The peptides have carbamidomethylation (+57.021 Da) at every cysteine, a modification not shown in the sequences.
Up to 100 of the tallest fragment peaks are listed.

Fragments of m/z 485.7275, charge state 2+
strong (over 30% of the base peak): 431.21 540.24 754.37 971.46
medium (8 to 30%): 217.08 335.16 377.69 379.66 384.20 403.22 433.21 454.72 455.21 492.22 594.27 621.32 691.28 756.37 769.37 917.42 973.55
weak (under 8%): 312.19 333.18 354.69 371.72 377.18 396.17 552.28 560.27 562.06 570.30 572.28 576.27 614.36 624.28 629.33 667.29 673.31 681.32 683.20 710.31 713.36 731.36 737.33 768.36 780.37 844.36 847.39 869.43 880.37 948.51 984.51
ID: SEK(+86.04)YDSR
Estimated confidence: medium, 75%
Also possible: n/a
Precursor neutral mass: 969.440 Da
Peak labels:
mz,ion
754.37,y5
540.24,y4
431.21,b3
403.22,a3
377.69,y5++
594.27,b4
433.21,y6-H2O++
217.08,b2
691.28,b5-H2O
737.33,y5-NH3
377.18,y3
576.27,b4-H2O

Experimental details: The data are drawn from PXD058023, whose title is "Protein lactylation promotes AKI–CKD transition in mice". The sample comes from Mus musculus. Conditions of this sample: material: kidney. The protease used was trypsin. Run on timsTOF Pro. Fragments with a clear isotope pattern were recalculated as singly charged ions.